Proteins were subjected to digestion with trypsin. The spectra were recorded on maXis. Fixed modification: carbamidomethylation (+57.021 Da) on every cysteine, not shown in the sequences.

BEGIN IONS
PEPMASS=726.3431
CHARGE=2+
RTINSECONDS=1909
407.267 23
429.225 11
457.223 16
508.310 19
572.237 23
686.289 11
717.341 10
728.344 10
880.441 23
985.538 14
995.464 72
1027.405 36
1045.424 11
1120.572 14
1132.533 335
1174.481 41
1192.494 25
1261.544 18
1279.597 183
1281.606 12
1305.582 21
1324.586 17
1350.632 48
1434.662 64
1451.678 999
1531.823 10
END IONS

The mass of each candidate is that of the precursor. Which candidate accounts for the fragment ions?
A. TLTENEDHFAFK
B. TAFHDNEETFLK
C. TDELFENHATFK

B, TAFHDNEETFLK. Matches (b and y ions) = 2 for A, 13 for B and 2 for C.

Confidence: 0.99
Explained peaks:
- 407.267: y3
- 429.225: a4
- 457.223: b4
- 508.310: y4
- 572.237: b5
- 686.289: b6
- 717.341: prec-H2O++
- 880.441: y7
- 995.464: y8
- 1027.405: b9-H2O
- 1045.424: b9
- 1132.533: y9
- 1174.481: b10-H2O
- 1192.494: b10
- 1279.597: y10
- 1305.582: b11
- 1350.632: y11
- 1451.678: prec